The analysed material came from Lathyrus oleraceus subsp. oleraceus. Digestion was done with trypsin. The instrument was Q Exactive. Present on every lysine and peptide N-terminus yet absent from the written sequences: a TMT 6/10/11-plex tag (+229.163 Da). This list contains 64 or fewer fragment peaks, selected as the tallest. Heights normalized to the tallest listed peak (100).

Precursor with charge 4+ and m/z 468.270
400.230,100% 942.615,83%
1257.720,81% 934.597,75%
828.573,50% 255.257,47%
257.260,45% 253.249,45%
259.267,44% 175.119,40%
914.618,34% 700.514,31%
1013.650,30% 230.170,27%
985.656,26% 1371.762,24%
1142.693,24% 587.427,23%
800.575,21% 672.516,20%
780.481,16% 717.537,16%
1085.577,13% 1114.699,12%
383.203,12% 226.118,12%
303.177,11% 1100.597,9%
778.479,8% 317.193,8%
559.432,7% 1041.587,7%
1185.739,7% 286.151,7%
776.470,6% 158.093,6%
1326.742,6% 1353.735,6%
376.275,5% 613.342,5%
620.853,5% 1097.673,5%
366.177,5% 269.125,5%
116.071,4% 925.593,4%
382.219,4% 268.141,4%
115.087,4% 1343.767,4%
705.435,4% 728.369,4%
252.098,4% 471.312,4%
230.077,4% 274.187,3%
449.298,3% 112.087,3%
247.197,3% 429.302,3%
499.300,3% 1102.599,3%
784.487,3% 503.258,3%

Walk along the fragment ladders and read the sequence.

The precursor, m/z 468.270 with charge state 4+, has neutral mass 1869.051 Da.

y ions: C-terminus first, starting mass water plus a proton (19.018):
y1 175.119: +156.101 = R
y2 303.177: +128.058 = Q
y3 400.230: +97.053 = P
y4 499.300: +99.070 = V
y5 613.342: +114.042 = N
y6 728.369: +115.027 = D
Intact peptide (MH+) less the final y ion: 1141.69 = an open gap

In the b series, reading runs from the N-terminus and begins at a proton (1.007):
b1 587.427: +586.420 = K(+229.16) with the terminal +229.16
b2 700.514: +113.087 = L/I
b3 828.573: +128.059 = Q
b4 942.615: +114.042 = N
b5 1013.650: +71.035 = A
b6 1142.693: +129.043 = E
b7 1257.720: +115.027 = D
b8 1371.762: +114.042 = N

The matching peptide is KIQNAEDNVPQR; 1869.047 Da is its calculated mass. These steps cannot tell L from I.

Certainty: 99%
Ion assignments: y3 400.230, b4 942.615, b7 1257.720, b3 828.573, y1 175.119, a4 914.618, b2 700.514, b5 1013.650, tag ion 230.170, a5 985.656, b8 1371.762, b6 1142.693, b1 587.427, a3 800.575, a2 672.516, a6 1114.699, y3-NH3 383.203, int PQ 226.118, y2 303.177, a1 559.432, y2-NH3 286.151, y1-NH3 158.093, y5 613.342, b7-NH3++ 620.853, b4-NH3 925.593, y3-H2O 382.219, a8 1343.767, y6 728.369, int DN 230.077, imm R-NH3 112.087, y4 499.300